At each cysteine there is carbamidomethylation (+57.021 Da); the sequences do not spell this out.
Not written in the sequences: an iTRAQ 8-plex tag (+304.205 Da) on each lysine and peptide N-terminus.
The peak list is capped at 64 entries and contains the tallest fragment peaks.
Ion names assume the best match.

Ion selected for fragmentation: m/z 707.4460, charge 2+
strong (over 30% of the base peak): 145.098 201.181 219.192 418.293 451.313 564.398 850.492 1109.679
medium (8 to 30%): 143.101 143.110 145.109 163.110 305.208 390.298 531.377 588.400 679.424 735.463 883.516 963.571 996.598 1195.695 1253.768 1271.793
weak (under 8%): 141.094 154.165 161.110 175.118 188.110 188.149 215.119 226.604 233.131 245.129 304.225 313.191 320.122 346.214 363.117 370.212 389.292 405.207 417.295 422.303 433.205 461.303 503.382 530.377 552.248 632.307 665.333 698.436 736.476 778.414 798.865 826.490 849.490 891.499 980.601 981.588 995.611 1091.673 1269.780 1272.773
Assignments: 451.313 = y1 +K, 564.398 = y2 +I, 679.424 = y3 +D, 826.490 = y4 +F, 883.516 = y5 +G, 996.598 = y6 +L, 418.293 = b1 +L, 531.377 = b2 +L, 588.400 = b3 +G, 735.463 = b4 +F, 850.492 = b5 +D, 963.571 = b6 +I, 390.298 = a1, 503.382 = a2, 698.436 = parent-H2O^2, 320.122 = GFD internal, 433.205 = LGFD internal, 305.208 = tag ion
Possible identities:
* LLGFDIK: 0.99
PTMs: only the fixed ones; Elemental formula: C53[13C]14H112N14[15N]2O16; Share of listed intensity explained: 46%; Bond coverage: 6 of 6; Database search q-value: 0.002; Measured neutral mass: 1412.877 Da

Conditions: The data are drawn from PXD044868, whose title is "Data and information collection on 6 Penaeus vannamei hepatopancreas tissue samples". The sample was taken from Penaeus vannamei. Sample details: material: hepatopancreas; treatment: white spot syndrome virus infection; time: 12 h post infection. enzyme=trypsin. Run on Q Exactive HF.